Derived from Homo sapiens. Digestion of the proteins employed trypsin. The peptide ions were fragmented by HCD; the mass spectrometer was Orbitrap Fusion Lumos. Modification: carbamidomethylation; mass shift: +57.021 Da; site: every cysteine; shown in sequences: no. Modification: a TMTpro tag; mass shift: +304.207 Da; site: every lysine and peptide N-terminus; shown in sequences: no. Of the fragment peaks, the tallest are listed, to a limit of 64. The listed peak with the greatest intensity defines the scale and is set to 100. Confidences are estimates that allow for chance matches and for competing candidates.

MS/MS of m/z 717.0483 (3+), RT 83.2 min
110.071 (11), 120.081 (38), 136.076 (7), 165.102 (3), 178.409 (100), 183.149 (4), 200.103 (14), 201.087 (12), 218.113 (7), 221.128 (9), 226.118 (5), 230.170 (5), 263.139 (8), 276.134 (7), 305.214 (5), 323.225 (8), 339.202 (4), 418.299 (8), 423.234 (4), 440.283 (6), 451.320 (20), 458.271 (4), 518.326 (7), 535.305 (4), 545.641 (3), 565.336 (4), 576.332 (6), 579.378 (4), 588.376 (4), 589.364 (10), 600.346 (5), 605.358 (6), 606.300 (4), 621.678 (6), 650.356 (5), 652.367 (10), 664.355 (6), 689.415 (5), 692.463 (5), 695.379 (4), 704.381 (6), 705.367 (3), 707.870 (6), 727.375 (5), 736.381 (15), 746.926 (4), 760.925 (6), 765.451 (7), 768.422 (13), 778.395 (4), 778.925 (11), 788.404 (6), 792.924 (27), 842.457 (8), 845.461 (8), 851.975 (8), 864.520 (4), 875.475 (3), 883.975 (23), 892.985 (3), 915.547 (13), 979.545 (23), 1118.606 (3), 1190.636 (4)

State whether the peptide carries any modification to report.
Yes, list oxidation on M2.

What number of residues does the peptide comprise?
17 residues long.

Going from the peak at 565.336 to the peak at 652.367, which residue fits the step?
It works out to 87.031, which fits serine (S) (residue mass 87.032).

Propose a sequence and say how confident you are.
IM[+15.9949]SLVDPNHSGLVTFQA, probability 0.99

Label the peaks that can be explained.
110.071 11 Imm-H
120.081 38 Imm-F
136.076 7 ?
165.102 3 ?
178.409 100 ?
183.149 4 ?
200.103 14 y2-H2O+
201.087 12 y2-NH3+
218.113 7 y2+
221.128 9 ?
226.118 5 ?
230.170 5 ?
263.139 8 ?
276.134 7 ?
305.214 5 intact tag
323.225 8 ?
339.202 4 ?
418.299 8 b1+
423.234 4 ?
440.283 6 ?
451.320 20 ?
458.271 4 ?
518.326 7 ?
535.305 4 ?
545.641 3 ?
565.336 4 b2+
576.332 6 ?
579.378 4 ?
588.376 4 ?
589.364 10 ?
600.346 5 ?
605.358 6 ?
606.300 4 int. PNHSGL
621.678 6 ?
650.356 5 ?
652.367 10 b3+
664.355 6 b9++
689.415 5 ?
692.463 5 ?
695.379 4 ?
704.381 6 ?
705.367 3 ?
707.870 6 b10++
727.375 5 b11-H2O++
736.381 15 b11++
746.926 4 ?
760.925 6 ?
765.451 7 b4+
768.422 13 ?
778.395 4 ?
778.925 11 ?
788.404 6 ?
792.924 27 b12++
842.457 8 b13++
845.461 8 ?
851.975 8 ?
864.520 4 b5+
875.475 3 ?
883.975 23 b14-H2O++
892.985 3 b14++
915.547 13 b6-CH4SO+
979.545 23 b6+
1118.606 3 ?
1190.636 4 b8+

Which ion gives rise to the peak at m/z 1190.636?
mz=1190.636; ion=b8+; description=the first 8 residues (IMSLVDPN), charge 1+

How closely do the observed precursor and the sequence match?
The calculated m/z is 717.0476, so the error is +1.0 ppm.